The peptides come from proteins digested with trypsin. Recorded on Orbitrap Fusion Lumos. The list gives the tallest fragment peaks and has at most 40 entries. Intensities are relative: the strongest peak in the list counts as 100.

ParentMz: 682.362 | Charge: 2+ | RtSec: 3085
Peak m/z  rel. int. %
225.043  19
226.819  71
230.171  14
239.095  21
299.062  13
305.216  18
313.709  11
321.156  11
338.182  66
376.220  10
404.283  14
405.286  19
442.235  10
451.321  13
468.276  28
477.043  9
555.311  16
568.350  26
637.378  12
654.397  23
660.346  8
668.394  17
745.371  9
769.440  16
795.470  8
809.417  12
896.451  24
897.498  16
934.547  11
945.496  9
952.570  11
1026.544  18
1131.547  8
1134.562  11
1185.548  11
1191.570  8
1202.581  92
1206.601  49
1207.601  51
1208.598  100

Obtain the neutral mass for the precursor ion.
Multiplying (m/z − 1.00728) by 2 gives a neutral mass of 1362.709 Da.

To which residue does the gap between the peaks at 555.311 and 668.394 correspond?
Difference 113.083, in line with leucine or isoleucine (L/I) (residue mass 113.084).

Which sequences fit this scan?
[TMTpro]-YSITAGEYR, high

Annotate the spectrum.
338.18 = y2, 468.28 = b1, 896.45 = y8, 1026.54 = b7, 305.22 = cleaved tag, 668.39 = b3, 897.50 = b6, 555.31 = b2, 769.44 = b4, 809.42 = y7, 321.16 = y2-NH3

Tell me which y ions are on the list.
y2, y7 and y8.

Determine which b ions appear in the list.
b1, b2, b3, b4, b6 and b7.

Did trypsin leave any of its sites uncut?
Missed sites: 0.